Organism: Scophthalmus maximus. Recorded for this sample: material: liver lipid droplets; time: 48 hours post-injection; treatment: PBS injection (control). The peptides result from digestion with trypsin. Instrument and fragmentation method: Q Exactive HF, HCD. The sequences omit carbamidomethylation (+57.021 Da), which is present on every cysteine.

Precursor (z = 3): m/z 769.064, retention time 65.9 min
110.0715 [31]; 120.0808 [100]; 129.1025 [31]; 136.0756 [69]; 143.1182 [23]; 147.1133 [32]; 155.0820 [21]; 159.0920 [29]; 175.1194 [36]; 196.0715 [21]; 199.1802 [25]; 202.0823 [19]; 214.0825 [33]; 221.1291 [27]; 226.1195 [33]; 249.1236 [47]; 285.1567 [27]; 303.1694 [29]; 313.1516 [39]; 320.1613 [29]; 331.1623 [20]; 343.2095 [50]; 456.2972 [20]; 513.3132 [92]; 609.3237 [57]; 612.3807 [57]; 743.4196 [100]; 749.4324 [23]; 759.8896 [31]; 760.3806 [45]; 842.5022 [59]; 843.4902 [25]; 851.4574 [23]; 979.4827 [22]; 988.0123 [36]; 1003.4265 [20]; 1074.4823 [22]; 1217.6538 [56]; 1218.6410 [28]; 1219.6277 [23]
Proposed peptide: GSSVPQFTNSPTM[Oxidation]IVMVGLPAR, 0.90
Mods: oxidation on M13; Chemical formula: C100H165N27O31S2; Explained intensity: 54%; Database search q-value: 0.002; From protein: 6-phosphofructo-2-kinase domain-containing protein (si:dkey-96f10.1, A0A8D3D1E5); Protein positions: 30-51; Protein's organism: Scophthalmus maximus; Precursor neutral mass: 2304.170 Da; Residues the ladder does not order: G1-V4, P5-I14, P20-A21
Matched peaks:
120.0808	imm F
175.1194	y1
202.0823	internal-NS
214.0825	b3-H2O
221.1291	internal-FT-CO
226.1195	internal-PQ
249.1236	internal-FT
303.1694	a4
313.1516	b4-H2O
331.1623	b4
343.2095	y3
456.2972	y4
513.3132	y5
612.3807	y6
743.4196	y7
842.5022	y8
979.4827	y18-NH3++
988.0123	y18++